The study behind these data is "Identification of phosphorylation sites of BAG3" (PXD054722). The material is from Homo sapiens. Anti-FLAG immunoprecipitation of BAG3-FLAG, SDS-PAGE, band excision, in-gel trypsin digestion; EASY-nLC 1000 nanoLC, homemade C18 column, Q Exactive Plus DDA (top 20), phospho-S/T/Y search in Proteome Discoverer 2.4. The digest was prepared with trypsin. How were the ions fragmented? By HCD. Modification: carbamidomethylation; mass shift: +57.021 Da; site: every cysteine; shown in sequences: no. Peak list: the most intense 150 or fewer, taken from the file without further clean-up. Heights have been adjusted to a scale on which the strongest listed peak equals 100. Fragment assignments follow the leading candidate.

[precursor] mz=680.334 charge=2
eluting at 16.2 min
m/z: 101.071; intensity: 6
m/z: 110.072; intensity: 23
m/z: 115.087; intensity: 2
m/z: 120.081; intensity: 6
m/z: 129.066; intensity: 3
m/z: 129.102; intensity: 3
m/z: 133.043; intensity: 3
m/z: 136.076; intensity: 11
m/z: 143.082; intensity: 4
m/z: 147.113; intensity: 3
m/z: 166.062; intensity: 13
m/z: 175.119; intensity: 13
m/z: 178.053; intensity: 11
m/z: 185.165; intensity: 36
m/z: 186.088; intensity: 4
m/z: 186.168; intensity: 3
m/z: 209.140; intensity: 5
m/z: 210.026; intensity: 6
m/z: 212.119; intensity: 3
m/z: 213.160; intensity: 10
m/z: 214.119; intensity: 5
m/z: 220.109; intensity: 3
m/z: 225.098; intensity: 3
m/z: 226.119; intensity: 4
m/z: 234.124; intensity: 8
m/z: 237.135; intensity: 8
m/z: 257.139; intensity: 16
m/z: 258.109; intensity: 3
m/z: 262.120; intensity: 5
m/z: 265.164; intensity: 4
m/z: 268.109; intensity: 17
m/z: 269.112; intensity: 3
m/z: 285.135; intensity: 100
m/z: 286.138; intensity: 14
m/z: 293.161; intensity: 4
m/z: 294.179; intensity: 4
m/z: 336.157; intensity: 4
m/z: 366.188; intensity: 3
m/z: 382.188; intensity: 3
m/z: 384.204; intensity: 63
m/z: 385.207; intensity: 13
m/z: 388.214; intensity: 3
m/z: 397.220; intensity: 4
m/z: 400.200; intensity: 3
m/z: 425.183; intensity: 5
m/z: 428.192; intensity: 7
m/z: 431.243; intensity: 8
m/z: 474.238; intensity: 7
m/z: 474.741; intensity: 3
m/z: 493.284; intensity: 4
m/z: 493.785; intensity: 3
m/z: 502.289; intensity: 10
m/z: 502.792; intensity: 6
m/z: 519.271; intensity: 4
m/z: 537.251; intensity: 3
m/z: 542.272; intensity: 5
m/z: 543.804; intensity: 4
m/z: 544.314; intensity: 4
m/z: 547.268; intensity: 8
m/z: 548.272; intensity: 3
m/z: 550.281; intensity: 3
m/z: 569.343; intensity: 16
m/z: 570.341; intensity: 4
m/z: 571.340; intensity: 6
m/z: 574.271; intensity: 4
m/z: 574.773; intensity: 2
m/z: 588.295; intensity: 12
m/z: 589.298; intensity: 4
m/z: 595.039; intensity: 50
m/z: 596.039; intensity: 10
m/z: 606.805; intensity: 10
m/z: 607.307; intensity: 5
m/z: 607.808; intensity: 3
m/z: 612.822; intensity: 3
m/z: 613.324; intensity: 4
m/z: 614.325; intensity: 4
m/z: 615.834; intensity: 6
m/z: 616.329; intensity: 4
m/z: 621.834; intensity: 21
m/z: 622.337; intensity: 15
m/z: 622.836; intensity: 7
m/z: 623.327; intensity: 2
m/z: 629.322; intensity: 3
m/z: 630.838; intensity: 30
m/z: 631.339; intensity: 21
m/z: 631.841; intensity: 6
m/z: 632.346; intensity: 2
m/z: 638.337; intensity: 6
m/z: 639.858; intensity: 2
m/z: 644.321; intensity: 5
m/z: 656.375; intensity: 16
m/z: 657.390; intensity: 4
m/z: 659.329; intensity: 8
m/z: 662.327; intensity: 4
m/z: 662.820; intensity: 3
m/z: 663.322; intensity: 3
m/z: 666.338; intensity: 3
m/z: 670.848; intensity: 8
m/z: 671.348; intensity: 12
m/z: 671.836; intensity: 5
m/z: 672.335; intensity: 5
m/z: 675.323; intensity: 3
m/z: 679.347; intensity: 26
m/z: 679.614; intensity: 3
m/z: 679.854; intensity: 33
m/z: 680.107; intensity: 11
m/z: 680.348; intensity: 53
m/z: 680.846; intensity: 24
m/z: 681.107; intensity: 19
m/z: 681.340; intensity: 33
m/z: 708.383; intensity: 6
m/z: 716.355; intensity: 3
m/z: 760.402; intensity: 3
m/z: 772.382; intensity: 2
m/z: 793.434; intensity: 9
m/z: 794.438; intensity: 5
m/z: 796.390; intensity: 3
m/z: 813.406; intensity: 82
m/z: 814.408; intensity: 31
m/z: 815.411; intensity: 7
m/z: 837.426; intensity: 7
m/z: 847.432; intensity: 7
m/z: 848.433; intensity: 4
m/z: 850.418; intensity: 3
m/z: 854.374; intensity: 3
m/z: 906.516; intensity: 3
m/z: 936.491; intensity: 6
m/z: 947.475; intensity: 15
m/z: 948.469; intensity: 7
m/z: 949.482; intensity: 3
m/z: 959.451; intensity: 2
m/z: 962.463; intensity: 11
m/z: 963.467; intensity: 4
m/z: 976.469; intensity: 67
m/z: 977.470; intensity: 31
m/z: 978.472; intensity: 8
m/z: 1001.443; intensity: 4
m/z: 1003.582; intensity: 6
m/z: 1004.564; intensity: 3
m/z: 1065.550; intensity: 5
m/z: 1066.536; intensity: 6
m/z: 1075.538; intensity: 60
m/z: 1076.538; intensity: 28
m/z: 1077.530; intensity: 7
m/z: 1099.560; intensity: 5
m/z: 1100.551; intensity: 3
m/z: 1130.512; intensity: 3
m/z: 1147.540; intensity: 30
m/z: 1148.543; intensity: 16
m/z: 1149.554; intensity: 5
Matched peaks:
mz,ion
101.071,immonium Q
110.072,immonium H
120.081,immonium F
136.076,immonium Y
175.119,y1
209.140,internal-HV-CO
226.119,internal-PQ
237.135,internal-HV
257.139,a2
285.135,b2
286.138,b2 isotope
384.204,b3
385.207,b3 isotope
400.200,internal-HVY
519.271,a4
547.268,b4
548.272,b4 isotope
588.295,y5
589.298,y5 isotope
606.805,y10++
607.307,y10++ isotope
607.808,y10++ 2nd isotope
616.329,a5
644.321,b5
716.355,y6
772.382,b6
813.406,y7
814.408,y7 isotope
815.411,y7 2nd isotope
959.451,y8-NH3
976.469,y8
977.470,y8 isotope
978.472,y8 2nd isotope
1075.538,y9
1076.538,y9 isotope
Shortlist: {"FHVYPQPGMQR": "very high"}
Formula: C62H90N18O15S
Intensity explained: 41%
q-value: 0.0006
Source protein: BAG family molecular chaperone regulator 3 (BAG3, O95817)
Position in protein: 111-121
Species: Homo sapiens
Observed mass: 1358.653 Da
Peptide ends: one end was not made by the enzyme
Residues the ladder does not order: P7-Q10